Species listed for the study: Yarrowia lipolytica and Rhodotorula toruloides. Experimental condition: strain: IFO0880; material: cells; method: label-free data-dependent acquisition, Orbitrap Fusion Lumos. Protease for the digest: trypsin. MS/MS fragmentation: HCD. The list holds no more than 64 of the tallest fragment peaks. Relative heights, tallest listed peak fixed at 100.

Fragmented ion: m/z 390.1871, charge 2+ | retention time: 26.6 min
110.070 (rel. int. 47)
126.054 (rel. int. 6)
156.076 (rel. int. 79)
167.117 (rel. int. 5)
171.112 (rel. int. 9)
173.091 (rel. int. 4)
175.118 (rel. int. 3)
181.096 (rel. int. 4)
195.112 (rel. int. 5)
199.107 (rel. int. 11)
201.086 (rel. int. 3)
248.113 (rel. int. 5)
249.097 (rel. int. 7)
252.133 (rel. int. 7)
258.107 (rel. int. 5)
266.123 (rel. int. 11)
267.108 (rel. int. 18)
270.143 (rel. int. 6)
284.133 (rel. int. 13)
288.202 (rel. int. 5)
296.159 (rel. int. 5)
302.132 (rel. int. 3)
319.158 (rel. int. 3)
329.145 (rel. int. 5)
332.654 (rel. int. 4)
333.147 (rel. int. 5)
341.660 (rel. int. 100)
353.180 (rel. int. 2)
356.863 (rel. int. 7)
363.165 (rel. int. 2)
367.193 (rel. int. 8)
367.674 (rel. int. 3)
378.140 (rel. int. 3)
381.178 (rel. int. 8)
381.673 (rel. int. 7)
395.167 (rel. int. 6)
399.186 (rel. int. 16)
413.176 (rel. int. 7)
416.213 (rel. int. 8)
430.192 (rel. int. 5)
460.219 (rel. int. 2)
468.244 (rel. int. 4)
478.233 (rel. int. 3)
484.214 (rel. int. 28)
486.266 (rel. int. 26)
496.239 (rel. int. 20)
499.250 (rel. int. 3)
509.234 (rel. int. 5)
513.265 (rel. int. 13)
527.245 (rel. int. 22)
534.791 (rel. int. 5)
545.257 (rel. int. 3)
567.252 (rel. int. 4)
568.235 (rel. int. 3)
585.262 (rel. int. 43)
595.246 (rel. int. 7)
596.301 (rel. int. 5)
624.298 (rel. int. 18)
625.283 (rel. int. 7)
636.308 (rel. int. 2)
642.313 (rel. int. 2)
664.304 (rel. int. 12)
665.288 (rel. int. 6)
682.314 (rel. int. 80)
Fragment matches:
y_1 +H: 156.076
y_2 +Q: 284.133
y_3 +E: 413.176
y_4 +A: 484.214
y_5 +T: 585.262
y_6 +P: 682.314
y_6++: 341.660
b_2 +PP: 195.112
b_3 +T: 296.159
b_4 +A: 367.193
b_5 +E: 496.239
b_6 +Q: 624.298
y_2-H2O: 266.123
y_2-NH3: 267.108
y_3-H2O: 395.167
y_5-H2O: 567.252
y_5-NH3: 568.235
y_6-H2O: 664.304
y_6-NH3: 665.288
y_6-H2O++: 332.654
y_6-NH3++: 333.147
b_5-H2O: 478.233
a_2: 167.117
a_5: 468.244
a_6: 596.301
precursor-H2O++: 381.178
precursor-NH3++: 381.673
PT-CO internal: 171.112
TA internal: 173.091
PT-H2O internal: 181.096
PT internal: 199.107
AE internal: 201.086
PTA-H2O internal: 252.133
EQ internal: 258.107
PTA internal: 270.143
TAE internal: 302.132
AEQ internal: 329.145
PTAE internal: 399.186
TAEQ internal: 430.192
PTAEQ internal: 527.245
H immonium: 110.070
Possible peptides:
1. PPTAEQH - very high
Mods: none | Calculated monoisotopic mass: 778.3610 Da | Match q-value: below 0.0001 | Precursor neutral mass: 778.360 Da | Peptide ends: one end was not made by the enzyme | Residues the ladder does not order: none